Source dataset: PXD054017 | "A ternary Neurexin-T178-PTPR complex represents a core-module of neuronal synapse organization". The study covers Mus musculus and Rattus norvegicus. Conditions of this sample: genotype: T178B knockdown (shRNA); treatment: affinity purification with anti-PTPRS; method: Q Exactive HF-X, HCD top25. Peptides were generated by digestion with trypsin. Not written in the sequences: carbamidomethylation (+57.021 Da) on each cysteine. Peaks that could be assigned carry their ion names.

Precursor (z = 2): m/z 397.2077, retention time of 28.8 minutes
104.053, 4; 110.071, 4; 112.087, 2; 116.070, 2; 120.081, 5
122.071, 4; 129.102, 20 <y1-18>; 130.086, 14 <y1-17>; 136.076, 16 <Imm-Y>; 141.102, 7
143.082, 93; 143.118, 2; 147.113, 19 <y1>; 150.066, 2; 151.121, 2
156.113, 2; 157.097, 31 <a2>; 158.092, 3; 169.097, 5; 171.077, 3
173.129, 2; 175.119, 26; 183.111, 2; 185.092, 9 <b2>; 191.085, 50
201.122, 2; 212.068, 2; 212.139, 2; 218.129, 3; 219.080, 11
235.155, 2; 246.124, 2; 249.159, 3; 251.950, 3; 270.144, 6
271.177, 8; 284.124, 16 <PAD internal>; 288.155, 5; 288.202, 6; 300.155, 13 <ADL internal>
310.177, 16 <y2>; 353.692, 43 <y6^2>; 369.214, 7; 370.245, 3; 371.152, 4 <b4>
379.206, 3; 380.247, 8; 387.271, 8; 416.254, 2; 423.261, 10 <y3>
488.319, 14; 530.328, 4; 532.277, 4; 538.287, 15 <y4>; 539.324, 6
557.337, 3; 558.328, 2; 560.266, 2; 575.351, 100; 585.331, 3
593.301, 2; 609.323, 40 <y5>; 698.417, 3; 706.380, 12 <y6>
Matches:
1) SPADLYK: confident
Molecular formula: C36H56N8O12 | Monoisotopic mass: 792.4018 Da | Precursor error: -1.2 ppm | Matched intensity: 38% | Cleavages seen: 6 of 6 | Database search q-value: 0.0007 | Stretches of unproven order: none